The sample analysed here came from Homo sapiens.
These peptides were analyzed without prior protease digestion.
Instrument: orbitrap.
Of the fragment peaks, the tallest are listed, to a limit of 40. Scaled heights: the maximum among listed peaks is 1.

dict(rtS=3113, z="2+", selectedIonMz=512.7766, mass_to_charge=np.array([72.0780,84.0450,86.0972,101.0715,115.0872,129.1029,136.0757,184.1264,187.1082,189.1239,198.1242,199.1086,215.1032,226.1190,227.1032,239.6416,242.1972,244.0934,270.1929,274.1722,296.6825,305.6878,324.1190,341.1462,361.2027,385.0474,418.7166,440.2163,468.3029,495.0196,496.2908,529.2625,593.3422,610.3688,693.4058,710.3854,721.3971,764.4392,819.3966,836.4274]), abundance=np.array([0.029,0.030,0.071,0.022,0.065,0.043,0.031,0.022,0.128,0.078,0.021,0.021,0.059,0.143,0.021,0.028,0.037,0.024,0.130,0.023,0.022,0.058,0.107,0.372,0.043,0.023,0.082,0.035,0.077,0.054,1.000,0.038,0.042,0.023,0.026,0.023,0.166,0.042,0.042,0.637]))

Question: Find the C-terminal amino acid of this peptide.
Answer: A, that is, alanine.

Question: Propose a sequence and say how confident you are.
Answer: {"RLPEPQDVA": 0.99}

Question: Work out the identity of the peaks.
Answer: 84.0450: imm. E-18, 86.0972: imm. L/I, 101.0715: imm. Q, 187.1082: internal DV-28, 189.1239: y2, 198.1242: internal PQ-28, 199.1086: internal PE-28, 215.1032: internal DV, 226.1190: internal PQ, 227.1032: internal PE, 239.6416: b4-18^2, 242.1972: a2, 244.0934: internal QD, 270.1929: b2, 341.1462: internal PQD, 361.2027: b6^2, 418.7166: b7^2, 440.2163: internal PQDV, 496.2908: b4, 529.2625: y5, 593.3422: b5, 693.4058: a6, 721.3971: b6, 819.3966: b7-17, 836.4274: b7